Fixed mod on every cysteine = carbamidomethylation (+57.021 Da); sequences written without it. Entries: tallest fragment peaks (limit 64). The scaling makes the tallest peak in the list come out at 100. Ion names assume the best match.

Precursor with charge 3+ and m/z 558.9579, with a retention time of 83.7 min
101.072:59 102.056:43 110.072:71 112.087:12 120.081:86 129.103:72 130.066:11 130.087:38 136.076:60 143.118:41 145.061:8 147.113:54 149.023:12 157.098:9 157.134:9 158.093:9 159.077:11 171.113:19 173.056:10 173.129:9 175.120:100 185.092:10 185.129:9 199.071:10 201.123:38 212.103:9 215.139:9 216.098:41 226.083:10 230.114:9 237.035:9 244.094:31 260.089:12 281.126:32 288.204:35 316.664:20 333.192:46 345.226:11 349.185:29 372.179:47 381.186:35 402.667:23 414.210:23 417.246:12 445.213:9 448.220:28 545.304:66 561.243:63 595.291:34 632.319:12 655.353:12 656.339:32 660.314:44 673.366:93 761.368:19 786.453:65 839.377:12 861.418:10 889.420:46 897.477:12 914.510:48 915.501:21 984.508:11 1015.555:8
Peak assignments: y1+ at 175.120, y2+ at 288.204, y3+ at 417.246, y4+ at 545.304, y5+ at 673.366, y6+ at 786.453, y7+ at 914.510, y8+ at 1015.555, b3+ at 414.210, b4+ at 561.243, b4++ at 281.126, b5+ at 660.314, b6+ at 761.368, b6++ at 381.186, b7+ at 889.420, b7++ at 445.213, y1-NH3+ at 158.093, y5-H2O+ at 655.353, y5-NH3+ at 656.339, y7-NH3+ at 897.477, b6-H2O++ at 372.179, b8-H2O+ at 984.508, a5+ at 632.319, int. VT-CO at 173.129, int. VT at 201.123, int. TQ-H2O at 212.103, int. TQ at 230.114, imm(Q) at 101.072, imm(E) at 102.056, imm(R-NH3) at 112.087
ID: RQEM[+15.9949]VTQLQQELR
Estimated confidence: firm, 99%
Mods: oxidation on M4
Formula: C68H119N23O24S
Monoisotopic mass: 1673.8519 Da
Matched intensity: 53%
Backbone bonds with an ion: 10 of 12
Organism: Homo sapiens
Observed mass: 1673.852 Da

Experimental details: Taxon: Homo sapiens. The peptides result from digestion with trypsin. Note that fragmentation was by HCD.